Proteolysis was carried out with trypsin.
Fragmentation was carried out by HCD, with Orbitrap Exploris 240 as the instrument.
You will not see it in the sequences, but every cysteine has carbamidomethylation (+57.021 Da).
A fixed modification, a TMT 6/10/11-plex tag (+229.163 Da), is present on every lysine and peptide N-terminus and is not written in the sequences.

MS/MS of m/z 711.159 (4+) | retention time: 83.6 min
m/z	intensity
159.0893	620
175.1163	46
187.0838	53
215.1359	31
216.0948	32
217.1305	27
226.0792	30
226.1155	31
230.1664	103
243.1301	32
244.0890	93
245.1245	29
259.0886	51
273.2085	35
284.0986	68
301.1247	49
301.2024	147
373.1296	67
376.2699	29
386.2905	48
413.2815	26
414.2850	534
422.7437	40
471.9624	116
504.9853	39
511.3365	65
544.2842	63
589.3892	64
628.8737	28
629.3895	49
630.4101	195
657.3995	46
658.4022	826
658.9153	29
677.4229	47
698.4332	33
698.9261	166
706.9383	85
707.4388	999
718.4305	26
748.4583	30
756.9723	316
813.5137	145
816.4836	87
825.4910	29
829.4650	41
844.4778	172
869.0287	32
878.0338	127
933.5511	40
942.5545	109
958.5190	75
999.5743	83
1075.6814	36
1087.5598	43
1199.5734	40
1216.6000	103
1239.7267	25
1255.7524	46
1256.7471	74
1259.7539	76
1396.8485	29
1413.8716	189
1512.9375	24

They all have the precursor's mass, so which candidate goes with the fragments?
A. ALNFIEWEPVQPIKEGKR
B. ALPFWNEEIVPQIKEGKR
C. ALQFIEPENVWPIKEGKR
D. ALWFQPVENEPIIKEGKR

B (ALPFWNEEIVPQIKEGKR). How many b and y ions match? 12 for A, 23 for B, 6 for C and 6 for D.

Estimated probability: 0.99
Fragment ions: 159.0893 imm W, 175.1163 y1, 215.1359 int(EI-CO), 216.0948 int(NE-CO), 217.1305 int(PF-CO), 226.0792 int(NE-H2O), 226.1155 int(PQ), 230.1664 cleaved tag, 243.1301 int(EI), 244.0890 int(NE), 245.1245 int(PF), 259.0886 int(EE), 273.2085 a1, 301.1247 int(WN), 301.2024 b1, 373.1296 int(NEE), 386.2905 a2, 414.2850 b2, 471.9624 y8³⁺, 504.9853 y9³⁺, 511.3365 b3, 544.2842 int(LPFW), 589.3892 y3, 630.4101 a4, 657.3995 int(IKEG), 658.4022 b4, 658.9153 y7²⁺, 698.4332 y8-H2O²⁺, 698.9261 y8-NH3²⁺, 707.4388 y8²⁺, 718.4305 y4, 748.4583 y9-NH3²⁺, 756.9723 y9²⁺, 813.5137 y10²⁺, 816.4836 a5, 825.4910 int(PQIKE), 844.4778 b5, 869.0287 y11-H2O²⁺, 878.0338 y11²⁺, 933.5511 y12-H2O²⁺, 942.5545 y12²⁺, 958.5190 b6, 999.5743 y13²⁺, 1075.6814 y5, 1087.5598 b7, 1199.5734 b8-NH3, 1216.6000 b8, 1396.8485 y8-NH3, 1413.8716 y8, 1512.9375 y9